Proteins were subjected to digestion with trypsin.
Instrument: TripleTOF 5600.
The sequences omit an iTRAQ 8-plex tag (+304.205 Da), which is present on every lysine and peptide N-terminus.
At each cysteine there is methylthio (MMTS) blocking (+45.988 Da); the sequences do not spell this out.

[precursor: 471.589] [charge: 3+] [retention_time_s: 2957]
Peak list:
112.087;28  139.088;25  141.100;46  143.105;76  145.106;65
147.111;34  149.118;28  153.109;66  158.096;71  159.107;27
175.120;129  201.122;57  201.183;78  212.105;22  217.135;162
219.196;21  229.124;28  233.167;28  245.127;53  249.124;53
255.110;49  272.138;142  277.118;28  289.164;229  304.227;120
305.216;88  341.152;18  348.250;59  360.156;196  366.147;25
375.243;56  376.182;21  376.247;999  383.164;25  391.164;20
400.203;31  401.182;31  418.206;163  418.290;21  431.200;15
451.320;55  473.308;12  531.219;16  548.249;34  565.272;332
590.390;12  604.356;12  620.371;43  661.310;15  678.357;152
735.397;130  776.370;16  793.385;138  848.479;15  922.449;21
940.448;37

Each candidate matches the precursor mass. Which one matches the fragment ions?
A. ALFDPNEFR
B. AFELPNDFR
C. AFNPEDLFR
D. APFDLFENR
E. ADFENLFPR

The peptide is APFDLFENR (D). b and y ions matched to peaks: 4 for A, 2 for B, 2 for C, 12 for D and 2 for E.

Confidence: confident, 99%
Peak identities: {"175.120": "y1 +R", "289.164": "y2 +N", "418.206": "y3 +E", "565.272": "y4 +F", "678.357": "y5 +L", "793.385": "y6 +D", "940.448": "y7 +F", "376.247": "b1 +A", "473.308": "b2 +P", "620.371": "b3 +F", "735.397": "b4 +D", "848.479": "b5 +L", "272.138": "y2-NH3", "401.182": "y3-NH3", "548.249": "y4-NH3", "776.370": "y6-NH3", "922.449": "y7-H2O", "348.250": "a1", "217.135": "PF-CO internal", "245.127": "PF internal", "249.124": "FE-CO internal", "277.118": "FE internal", "360.156": "PFD internal", "112.087": "Imm-R-NH3"}